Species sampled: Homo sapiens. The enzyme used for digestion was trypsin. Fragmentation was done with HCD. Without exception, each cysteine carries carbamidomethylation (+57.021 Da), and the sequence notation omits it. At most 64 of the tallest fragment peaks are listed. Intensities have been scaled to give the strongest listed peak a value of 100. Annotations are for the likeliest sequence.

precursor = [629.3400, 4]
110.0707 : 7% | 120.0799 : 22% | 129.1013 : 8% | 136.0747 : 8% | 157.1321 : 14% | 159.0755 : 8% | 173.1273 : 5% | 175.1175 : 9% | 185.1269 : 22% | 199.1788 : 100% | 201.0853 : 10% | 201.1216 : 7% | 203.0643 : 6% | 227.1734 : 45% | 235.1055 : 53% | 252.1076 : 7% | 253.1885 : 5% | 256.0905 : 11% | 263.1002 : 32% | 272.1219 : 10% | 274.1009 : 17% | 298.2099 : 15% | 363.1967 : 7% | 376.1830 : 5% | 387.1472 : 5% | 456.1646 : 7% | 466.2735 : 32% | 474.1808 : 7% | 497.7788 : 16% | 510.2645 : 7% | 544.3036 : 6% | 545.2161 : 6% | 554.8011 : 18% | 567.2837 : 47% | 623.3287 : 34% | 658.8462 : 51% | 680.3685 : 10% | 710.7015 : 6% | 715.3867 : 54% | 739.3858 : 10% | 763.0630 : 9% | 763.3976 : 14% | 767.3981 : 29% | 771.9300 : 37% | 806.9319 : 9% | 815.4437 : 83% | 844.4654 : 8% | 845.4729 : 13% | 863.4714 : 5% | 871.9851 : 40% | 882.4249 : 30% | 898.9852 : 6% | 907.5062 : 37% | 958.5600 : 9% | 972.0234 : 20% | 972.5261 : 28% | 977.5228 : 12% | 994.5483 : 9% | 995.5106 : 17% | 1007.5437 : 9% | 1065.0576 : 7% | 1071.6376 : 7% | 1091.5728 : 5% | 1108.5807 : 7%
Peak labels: y1+ (175.1175); y4+ (466.2735); y9+ (994.5483); y9++ (497.7788); y10++ (554.8011); y11++ (623.3287); y12++ (658.8462); y13++ (715.3867); y14++ (771.9300); y15++ (815.4437); y16++ (871.9851); y17++ (907.5062); y18++ (972.0234); y19++ (1007.5437); y20++ (1065.0576); y21+++ (739.3858); y22+++ (763.0630); b2+ (227.1734); b3+ (298.2099); y9-NH3+ (977.5228); y10-NH3+ (1091.5728); y15-NH3++ (806.9319); y16-NH3++ (863.4714); y17-NH3++ (898.9852); a2+ (199.1788); int. LA-CO (157.1321); int. AS (159.0755); int. LS-CO (173.1273); int. LA (185.1269); int. AE (201.0853); int. LS (201.1216); int. SD (203.0643); int. HN (252.1076); int. ASD-H2O (256.0905); int. AEA (272.1219); int. ASD (274.1009); int. DAEA (387.1472); H immonium (110.0707); F immonium (120.0799); y22+++ isotope (763.3976); y18++ isotope (972.5261)
Rank 1: LLASDAEALSLLAHNPFAGRPPPR via the M+1 peak [good]
Modifications: none | Calculated mass: 2512.3550 Da | Cleavages seen: 16 of 23 | Measured neutral mass: 2513.331 Da (M+1 peak) | Residues the ladder does not order: P16-R20